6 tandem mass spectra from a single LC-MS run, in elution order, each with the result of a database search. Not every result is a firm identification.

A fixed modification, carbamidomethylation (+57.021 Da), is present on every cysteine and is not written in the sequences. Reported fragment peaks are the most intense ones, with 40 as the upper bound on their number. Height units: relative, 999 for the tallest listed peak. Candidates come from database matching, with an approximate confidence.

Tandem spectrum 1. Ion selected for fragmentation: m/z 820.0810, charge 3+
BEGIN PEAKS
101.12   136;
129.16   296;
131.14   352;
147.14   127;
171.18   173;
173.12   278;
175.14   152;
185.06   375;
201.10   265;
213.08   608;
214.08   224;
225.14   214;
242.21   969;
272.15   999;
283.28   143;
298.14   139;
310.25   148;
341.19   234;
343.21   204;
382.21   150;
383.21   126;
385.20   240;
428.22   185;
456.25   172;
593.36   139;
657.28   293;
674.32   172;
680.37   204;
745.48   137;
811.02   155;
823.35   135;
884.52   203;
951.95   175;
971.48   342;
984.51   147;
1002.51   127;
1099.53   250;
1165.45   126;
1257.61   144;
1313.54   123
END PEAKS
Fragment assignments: 175.14 y1 +R | 272.15 y2 +P | 385.20 y3 +I | 456.25 y4 +A | 593.36 y5 +H | 680.37 y6 +S | 884.52 y8 +GF | 971.48 y9 +S | 1099.53 y10 +Q | 823.35 y15^2 | 951.95 y18^2 +GSL | 242.21 b2 +LQ | 341.19 b3 +V | 171.18 b3^2 | 225.14 b2-NH3
Call: LQVNTGSLTESTQQSGFSHAIPR (99%)

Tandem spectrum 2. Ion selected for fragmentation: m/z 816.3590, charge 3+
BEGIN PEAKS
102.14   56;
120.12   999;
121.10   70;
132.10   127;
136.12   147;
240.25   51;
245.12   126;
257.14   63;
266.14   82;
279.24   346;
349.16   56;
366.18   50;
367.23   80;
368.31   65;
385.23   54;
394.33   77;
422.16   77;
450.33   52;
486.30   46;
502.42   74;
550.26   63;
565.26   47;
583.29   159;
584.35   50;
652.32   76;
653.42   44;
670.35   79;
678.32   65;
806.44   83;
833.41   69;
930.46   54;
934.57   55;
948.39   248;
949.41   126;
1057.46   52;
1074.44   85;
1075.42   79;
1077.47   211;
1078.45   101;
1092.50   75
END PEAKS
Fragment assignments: 132.10 y1 +L | 279.24 y2 +F | 422.16 b5 | 550.26 b6 +Q | 678.32 b7 +Q | 806.44 b8 +Q | 934.57 b9 +Q | 1092.50 b11 +SA | 1074.44 b11-H2O | 670.35 b14-H2O^2 | 120.12 F immonium | 136.12 Y immonium
Call: SGGGYQQQQSAPPATTDSYDEFL (90%)

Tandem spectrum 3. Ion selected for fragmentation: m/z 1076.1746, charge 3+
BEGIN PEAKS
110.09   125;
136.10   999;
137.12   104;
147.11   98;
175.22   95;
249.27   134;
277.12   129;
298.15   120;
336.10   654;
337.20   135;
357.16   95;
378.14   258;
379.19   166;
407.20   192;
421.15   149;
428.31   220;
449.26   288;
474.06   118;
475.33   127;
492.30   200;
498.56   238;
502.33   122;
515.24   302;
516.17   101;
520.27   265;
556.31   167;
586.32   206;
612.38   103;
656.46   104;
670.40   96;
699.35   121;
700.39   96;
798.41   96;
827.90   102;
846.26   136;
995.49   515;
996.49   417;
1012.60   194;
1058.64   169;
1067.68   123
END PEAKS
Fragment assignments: 147.11 y1 +K | 378.14 y3 +CA | 515.24 y4 +H | 586.32 y5 +A | 699.35 y6 +L | 995.49 y9 +PAQ | 498.56 y9^2 | 656.46 y13^2 | 336.10 b3 +GDY | 449.26 b4 +L | 520.27 b5 +A | 110.09 H immonium | 136.10 Y immonium | 516.17 y4+i | 996.49 y9+i
Call: GDYLAYSEEEHPVALQLGGSDPAQLAHCAK (90%)

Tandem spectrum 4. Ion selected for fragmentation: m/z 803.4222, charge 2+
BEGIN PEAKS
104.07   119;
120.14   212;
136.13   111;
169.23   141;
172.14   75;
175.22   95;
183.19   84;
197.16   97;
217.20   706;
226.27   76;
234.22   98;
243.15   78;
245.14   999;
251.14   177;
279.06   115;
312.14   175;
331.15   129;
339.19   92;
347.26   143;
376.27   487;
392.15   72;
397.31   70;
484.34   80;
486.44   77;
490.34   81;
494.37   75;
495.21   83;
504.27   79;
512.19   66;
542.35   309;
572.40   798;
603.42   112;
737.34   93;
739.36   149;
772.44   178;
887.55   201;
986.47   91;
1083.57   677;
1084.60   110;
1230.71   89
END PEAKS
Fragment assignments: 234.22 y2 +SK | 347.26 y3 +L | 572.40 y5 +PQ | 772.44 y7 +SL | 887.55 y8 +D | 986.47 y9 +V | 1083.57 y10 +P | 542.35 y10^2 | 1230.71 y11 +F | 245.14 b2 +ML | 376.27 b3 +M | 217.20 a2 | 495.21 a4 | 120.14 F immonium | 1084.60 y10+i
Call: MLMFPVDSLPQLSK (95%)

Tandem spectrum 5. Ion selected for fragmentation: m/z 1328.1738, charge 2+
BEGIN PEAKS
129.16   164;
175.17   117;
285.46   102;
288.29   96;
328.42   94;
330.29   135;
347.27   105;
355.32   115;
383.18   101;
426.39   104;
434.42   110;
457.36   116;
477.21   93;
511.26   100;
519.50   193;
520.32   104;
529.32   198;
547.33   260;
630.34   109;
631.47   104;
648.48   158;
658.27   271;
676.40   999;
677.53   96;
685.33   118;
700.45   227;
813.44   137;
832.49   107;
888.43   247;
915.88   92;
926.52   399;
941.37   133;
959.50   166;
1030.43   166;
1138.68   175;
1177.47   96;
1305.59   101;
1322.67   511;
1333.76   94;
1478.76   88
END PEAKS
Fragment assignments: 175.17 y1 +R | 700.45 y5 | 813.44 y6 +I | 926.52 y7 +L | 1138.68 y9 +PD | 1322.67 y11 +PS | 1478.76 y13 +GV | 347.27 b3 +KAF | 434.42 b4 +S | 547.33 b5 +L | 676.40 b6 +E | 888.43 b8 +PD | 959.50 b9 +A | 1030.43 b10 +A | 1177.47 b11 +F | 1333.76 b13 +GV | 330.29 b3-NH3 | 529.32 b5-H2O | 648.48 a6 | 658.27 b6-H2O or b13-H2O^2 | 677.53 b6+i
Call: KAFSLEPDAAFGVPSPDLIQYFSR (99%)

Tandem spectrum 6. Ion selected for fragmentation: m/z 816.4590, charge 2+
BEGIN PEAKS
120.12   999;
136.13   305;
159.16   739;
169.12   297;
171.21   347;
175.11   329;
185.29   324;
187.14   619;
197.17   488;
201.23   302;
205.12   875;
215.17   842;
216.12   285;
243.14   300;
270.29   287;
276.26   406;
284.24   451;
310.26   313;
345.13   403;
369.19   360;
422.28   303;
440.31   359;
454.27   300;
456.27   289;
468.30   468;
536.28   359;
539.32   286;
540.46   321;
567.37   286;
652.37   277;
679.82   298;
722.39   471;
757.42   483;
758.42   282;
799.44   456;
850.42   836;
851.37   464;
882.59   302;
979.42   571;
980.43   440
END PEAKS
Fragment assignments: 175.11 y1 +R | 456.27 b4 | 120.12 F immonium
Call: TQLINLFEVVDGKR (45%); or ALLAAQPVTVTYTQR (25%); or TLQINLFEVVDGKR (5%)

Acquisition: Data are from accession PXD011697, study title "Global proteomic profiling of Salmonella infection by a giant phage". The origin of the sample is Salmonella phage SPN3US. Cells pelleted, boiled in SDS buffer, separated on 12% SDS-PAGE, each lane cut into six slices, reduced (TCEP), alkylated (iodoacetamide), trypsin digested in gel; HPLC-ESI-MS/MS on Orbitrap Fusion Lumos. Sample details: material: cells; medium: M9CA medium with glucose. Protease used: trypsin. Instrument = Orbitrap Fusion Lumos. Expect fragment mass errors of up to 0.5 m/z.